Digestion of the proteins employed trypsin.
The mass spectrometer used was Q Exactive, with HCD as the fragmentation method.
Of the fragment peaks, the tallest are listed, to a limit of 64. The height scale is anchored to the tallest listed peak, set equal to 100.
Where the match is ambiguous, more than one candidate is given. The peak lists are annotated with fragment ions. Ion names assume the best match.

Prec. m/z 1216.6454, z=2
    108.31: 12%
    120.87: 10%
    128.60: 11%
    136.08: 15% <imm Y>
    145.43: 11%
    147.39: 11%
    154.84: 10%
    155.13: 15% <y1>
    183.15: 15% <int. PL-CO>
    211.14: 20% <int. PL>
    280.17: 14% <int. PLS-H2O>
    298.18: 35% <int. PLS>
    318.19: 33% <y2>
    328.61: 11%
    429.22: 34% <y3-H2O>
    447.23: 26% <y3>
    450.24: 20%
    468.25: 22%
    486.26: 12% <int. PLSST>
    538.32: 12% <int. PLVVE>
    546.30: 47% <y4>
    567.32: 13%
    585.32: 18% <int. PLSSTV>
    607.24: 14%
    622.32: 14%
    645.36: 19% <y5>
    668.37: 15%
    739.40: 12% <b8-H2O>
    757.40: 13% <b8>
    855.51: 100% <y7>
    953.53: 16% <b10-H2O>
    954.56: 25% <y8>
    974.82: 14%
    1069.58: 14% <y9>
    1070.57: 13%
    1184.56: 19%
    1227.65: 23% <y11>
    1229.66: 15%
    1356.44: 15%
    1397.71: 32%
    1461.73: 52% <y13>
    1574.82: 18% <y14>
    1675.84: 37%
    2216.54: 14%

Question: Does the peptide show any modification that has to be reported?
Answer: Yes, oxidation on M12 and a heavy SILAC label on K23.

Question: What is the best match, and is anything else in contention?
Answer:
#1 ATPLSSTVTLSM(ox)SADVPLVVEYK(+8), probability 99%

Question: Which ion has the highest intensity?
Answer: m/z 855.51 corresponds to y7, i.e. the last 7 residues (PLVVEYK), charge 1+.